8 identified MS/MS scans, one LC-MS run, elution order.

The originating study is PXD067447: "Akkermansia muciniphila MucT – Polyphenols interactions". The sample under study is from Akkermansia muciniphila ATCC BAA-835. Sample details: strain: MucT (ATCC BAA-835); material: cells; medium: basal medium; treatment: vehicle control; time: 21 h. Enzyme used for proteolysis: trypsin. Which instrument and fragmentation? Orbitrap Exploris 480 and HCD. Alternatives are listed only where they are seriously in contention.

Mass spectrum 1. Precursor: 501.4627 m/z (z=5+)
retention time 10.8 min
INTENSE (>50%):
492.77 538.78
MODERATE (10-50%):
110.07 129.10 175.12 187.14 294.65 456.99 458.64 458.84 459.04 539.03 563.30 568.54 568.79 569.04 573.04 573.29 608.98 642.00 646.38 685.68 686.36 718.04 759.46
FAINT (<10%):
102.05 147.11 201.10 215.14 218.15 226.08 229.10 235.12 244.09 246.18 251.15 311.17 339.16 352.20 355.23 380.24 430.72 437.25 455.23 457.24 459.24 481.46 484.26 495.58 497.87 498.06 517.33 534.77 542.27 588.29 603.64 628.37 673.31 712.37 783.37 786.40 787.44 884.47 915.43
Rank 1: TLHPMVHGGLLHRRDNEEHVR
Chance of being right: 0.90
Peak annotations: {"imm E": 102.05, "imm H": 110.07, "y1": 175.12, "a2": 187.14, "b2": 215.14, "b3": 352.20, "y19⁵⁺": 458.64, "y19⁵⁺ M+1": 458.84, "y19⁵⁺ M+2": 459.04, "y19⁵⁺ M+3": 459.24, "parent-H2O⁵⁺": 497.87, "parent-NH3⁵⁺": 498.06, "y14³⁺": 563.30, "y15³⁺": 608.98, "y16³⁺": 642.00, "y17³⁺": 685.68, "y18³⁺": 718.04, "y6": 783.37}
Further peaks fit a co-eluting peptide: ERQQMLEPHTPH, 3+, precursor 501.58. Ions: b4 542.27, y5 588.29, b5 673.31, b6 786.40, b7 915.43

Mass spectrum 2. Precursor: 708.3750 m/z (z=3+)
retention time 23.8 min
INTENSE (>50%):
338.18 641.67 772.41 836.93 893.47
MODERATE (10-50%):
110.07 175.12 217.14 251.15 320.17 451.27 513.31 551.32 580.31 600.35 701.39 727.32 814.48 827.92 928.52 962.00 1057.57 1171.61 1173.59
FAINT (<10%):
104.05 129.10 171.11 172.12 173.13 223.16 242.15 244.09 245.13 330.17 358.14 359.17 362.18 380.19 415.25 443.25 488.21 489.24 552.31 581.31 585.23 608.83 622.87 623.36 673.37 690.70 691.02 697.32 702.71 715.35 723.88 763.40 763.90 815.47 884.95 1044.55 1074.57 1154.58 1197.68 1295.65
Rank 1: SLHIEPTEDAVETLRKER
Chance of being right: 0.95
Peak annotations: {"imm H": 110.07, "int(AV)": 171.11, "a2": 173.13, "y1": 175.12, "int(LH-CO)": 223.16, "int(LH)": 251.15, "b3-H2O": 320.17, "int(VET)": 330.17, "b3": 338.18, "int(HIE-H2O)": 362.18, "int(HIE)": 380.19, "int(VETL)": 443.25, "b4": 451.27, "y9²⁺": 551.32, "a5": 552.31, "b5": 580.31, "y10²⁺": 608.83, "y16³⁺": 641.67, "parent-NH3³⁺": 702.71, "y12²⁺": 723.88, "y13-H2O²⁺": 763.40, "y13-NH3²⁺": 763.90, "y13²⁺": 772.41, "y14-H2O²⁺": 827.92, "y14²⁺": 836.93, "y15-NH3²⁺": 884.95, "y15²⁺": 893.47, "y16²⁺": 962.00}
Further peaks fit a co-eluting peptide: MINENLTSPQLR, 2+, precursor 708.37. Ions: b2 245.13, b3 359.17, b4 488.21, y4 513.31, y5 600.35, y6 701.39, b6 715.35, y7 814.48, y8 928.52, y9 1057.57, y10 1171.61

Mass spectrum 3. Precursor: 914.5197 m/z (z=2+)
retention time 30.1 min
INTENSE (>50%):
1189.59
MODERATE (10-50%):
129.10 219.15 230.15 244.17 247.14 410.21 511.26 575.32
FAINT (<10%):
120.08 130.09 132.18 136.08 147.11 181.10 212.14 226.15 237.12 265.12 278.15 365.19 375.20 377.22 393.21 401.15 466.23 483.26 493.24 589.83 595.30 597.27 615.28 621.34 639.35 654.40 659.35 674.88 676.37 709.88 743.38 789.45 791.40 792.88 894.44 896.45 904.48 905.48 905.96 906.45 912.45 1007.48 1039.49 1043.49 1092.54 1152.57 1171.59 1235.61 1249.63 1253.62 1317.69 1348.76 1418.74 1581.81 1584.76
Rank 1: LREALAPLNAEVAYAVK
Chance of being right: 0.90
Peak annotations: {"y1-H2O": 129.10, "y1-NH3": 130.09, "imm Y": 136.08, "y1": 147.11, "b11²⁺": 589.83, "b12²⁺": 639.35, "b6": 654.40, "b13²⁺": 674.88, "b13": 1348.76}

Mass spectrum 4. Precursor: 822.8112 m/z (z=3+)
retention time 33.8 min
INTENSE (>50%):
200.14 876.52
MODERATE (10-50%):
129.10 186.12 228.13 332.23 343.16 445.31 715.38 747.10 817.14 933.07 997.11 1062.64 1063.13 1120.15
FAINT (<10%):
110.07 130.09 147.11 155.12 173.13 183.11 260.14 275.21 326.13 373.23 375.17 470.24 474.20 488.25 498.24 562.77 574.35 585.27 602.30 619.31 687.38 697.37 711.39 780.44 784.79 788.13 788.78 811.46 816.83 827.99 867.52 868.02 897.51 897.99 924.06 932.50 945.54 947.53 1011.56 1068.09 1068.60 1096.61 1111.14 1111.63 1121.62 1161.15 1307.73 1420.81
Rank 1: NIDMKIPLVVRLEGTNVEIGKK
Chance of being right: 0.99
Peak annotations: {"y1-H2O": 129.10, "y1-NH3": 130.09, "y1": 147.11, "int(GK)": 186.12, "a2": 200.14, "b2": 228.13, "int(MK)": 260.14, "y2": 275.21, "b3-NH3": 326.13, "y3": 332.23, "b3": 343.16, "int(MKI)": 373.23, "int(DMK)": 375.17, "y4": 445.31, "b4": 474.20, "int(IDMK)": 488.25, "y5": 574.35, "b5-NH3": 585.27, "b5": 602.30, "a6": 687.38, "b6-H2O": 697.37, "b6": 715.38, "y20³⁺": 747.10, "y21³⁺": 784.79, "parent-NH3³⁺": 817.14, "y15²⁺": 827.99, "y16-H2O²⁺": 867.52, "y16-NH3²⁺": 868.02, "y16²⁺": 876.52, "b16²⁺": 897.51, "y17-H2O²⁺": 924.06, "y17²⁺": 933.07, "y9": 945.54, "y18²⁺": 997.11, "b18²⁺": 1011.56, "y19²⁺": 1062.64, "b19²⁺": 1068.09, "b20²⁺": 1096.61, "y20-H2O²⁺": 1111.14, "y20-NH3²⁺": 1111.63, "y20²⁺": 1120.15}

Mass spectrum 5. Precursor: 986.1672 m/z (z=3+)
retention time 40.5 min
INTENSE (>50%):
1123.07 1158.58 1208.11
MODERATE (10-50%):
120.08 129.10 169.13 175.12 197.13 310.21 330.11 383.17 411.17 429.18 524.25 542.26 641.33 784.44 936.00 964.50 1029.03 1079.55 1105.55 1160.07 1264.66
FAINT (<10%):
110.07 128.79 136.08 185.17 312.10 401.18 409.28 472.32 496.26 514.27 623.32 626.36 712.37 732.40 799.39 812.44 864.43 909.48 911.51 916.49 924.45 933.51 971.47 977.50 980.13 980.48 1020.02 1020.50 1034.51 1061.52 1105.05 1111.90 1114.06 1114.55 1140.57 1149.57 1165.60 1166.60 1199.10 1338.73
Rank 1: ECPVIVASTEGGMDIEEVAATRPEAIIR
Chance of being right: 0.90
Peak annotations: {"int(PV-CO)": 169.13, "y1": 175.12, "int(PV)": 197.13, "int(PVI)": 310.21, "b3-H2O": 312.10, "b3": 330.11, "a4": 401.18, "int(PVIV)": 409.28, "b4-H2O": 411.17, "b4": 429.18, "y4": 472.32, "a5": 514.27, "b5-H2O": 524.25, "b5": 542.26, "b6-H2O": 623.32, "b6": 641.33, "b7": 712.37, "y14²⁺": 784.44, "y17²⁺": 936.00, "y18²⁺": 964.50, "parent-NH3³⁺": 980.48, "y19-H2O²⁺": 1020.02, "y19-NH3²⁺": 1020.50, "y19²⁺": 1029.03, "y20²⁺": 1079.55, "y21-H2O²⁺": 1114.06, "y21-NH3²⁺": 1114.55, "y21²⁺": 1123.07, "y22-H2O²⁺": 1149.57, "y22²⁺": 1158.58, "y23-H2O²⁺": 1199.10, "y23²⁺": 1208.11, "y24²⁺": 1264.66}

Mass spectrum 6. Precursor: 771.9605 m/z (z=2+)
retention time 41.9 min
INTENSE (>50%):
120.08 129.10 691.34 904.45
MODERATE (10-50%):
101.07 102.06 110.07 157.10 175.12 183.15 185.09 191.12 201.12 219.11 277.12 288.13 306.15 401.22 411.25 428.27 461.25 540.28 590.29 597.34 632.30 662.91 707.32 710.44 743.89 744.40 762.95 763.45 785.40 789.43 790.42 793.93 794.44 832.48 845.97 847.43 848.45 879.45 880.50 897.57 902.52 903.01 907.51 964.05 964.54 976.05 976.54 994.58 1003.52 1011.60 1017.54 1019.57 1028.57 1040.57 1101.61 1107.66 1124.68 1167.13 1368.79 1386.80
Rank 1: AFSLLNGLLSVPRR
Chance of being right: 0.99
Peak annotations: {"imm F": 120.08, "y1": 175.12, "a2": 191.12, "b2": 219.11, "b3-H2O": 288.13, "b3": 306.15, "b4-H2O": 401.22, "y3-NH3": 411.25, "y3": 428.27, "y5-NH3": 597.34, "y12²⁺": 662.91, "y6-NH3": 710.44, "parent-H2O²⁺": 762.95, "parent-NH3²⁺": 763.45, "y8": 897.57, "y9-NH3": 994.58, "y9": 1011.60, "y10-NH3": 1107.66, "y10": 1124.68, "b13": 1368.79}
Further peaks fit a co-eluting peptide: GKGAVEGWVAVVRPGNILFEVGGVTESQAR, 4+, precursor 771.42. Ions: y4 461.25, y5 590.29, y6 691.34, y8 847.43, y9 904.45, y10 1003.52

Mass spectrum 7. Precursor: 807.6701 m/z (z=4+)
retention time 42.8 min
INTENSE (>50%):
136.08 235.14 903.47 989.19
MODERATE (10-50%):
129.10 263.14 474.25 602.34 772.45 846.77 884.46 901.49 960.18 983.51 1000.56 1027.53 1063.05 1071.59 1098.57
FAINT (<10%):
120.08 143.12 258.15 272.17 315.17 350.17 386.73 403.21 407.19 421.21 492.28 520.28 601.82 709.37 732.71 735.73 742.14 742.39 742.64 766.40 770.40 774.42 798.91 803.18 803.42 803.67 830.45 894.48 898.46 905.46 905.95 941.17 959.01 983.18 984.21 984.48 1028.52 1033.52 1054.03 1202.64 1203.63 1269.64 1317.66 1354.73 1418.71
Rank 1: YVSGLGLDNIAAHEQKLTDMAVEGLKAMPR
Chance of being right: 0.99
Peak annotations: {"imm Y": 136.08, "a2": 235.14, "int(SGL)": 258.15, "b2": 263.14, "y2": 272.17, "int(SGLG)": 315.17, "b3": 350.17, "y7²⁺": 386.73, "y3": 403.21, "b4": 407.19, "y4": 474.25, "a5": 492.28, "b5": 520.28, "y11²⁺": 601.82, "y5": 602.34, "y20³⁺": 732.71, "y28⁴⁺": 742.14, "y28⁴⁺ M+1": 742.39, "y28⁴⁺ M+2": 742.64, "y14²⁺": 766.40, "y21³⁺": 770.40, "y7": 772.45, "parent-H2O⁴⁺": 803.18, "parent-NH3⁴⁺": 803.42, "parent-NH3⁴⁺ M+1": 803.67, "y15²⁺": 830.45, "y23³⁺": 846.77, "y24³⁺": 884.46, "y16²⁺": 894.48, "y8": 901.49, "y25³⁺": 903.47, "y26³⁺": 941.17, "y17²⁺": 959.01, "y27³⁺": 960.18, "y28³⁺": 989.19, "y9": 1000.56, "y18²⁺": 1027.53, "y19-H2O²⁺": 1054.03, "y19²⁺": 1063.05, "y10": 1071.59, "y20²⁺": 1098.57, "y11": 1202.64, "y22-NH3²⁺": 1203.63, "y23²⁺": 1269.64, "y12": 1317.66, "y13": 1418.71}

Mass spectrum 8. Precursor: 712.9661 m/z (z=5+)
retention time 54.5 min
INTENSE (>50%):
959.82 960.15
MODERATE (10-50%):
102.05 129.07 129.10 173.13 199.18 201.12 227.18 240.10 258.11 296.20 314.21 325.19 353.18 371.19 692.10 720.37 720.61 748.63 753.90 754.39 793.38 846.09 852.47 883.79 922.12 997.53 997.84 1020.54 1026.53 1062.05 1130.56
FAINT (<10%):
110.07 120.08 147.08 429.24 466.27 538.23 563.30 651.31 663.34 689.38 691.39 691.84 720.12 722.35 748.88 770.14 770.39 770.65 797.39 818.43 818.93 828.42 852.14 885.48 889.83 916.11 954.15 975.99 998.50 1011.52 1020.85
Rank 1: EQLLSLLDIFEHTASDLEETQKSIEKEKMR
Chance of being right: 0.90
Peak annotations: {"a1": 102.05, "imm H": 110.07, "imm F": 120.08, "int(LS-CO)": 173.13, "int(LL-CO)": 199.18, "int(LS)": 201.12, "int(LL)": 227.18, "b2-H2O": 240.10, "b2": 258.11, "int(LLS-H2O)": 296.20, "int(LLS)": 314.21, "b3-H2O": 353.18, "b3": 371.19, "int(SLLD)": 429.24, "b4-H2O": 466.27, "y4": 563.30, "y11²⁺": 689.38, "y5": 691.39, "y12²⁺": 753.90, "b13²⁺": 770.39, "y13²⁺": 818.43, "y21³⁺": 846.09, "y22³⁺": 883.79, "y23³⁺": 922.12, "y24³⁺": 959.82, "y24³⁺ M+1": 960.15, "y16²⁺": 975.99, "y17²⁺": 1011.52, "y8": 1020.54, "y26³⁺": 1026.53, "y18²⁺": 1062.05, "y19²⁺": 1130.56}
Further peaks fit a co-eluting peptide: HAEEALAAVLESIKEGVKESGKVQIIGFGTFATK, 5+, precursor 712.39. Ions: b5 538.23, b6 651.31, b7 722.35, b8 793.38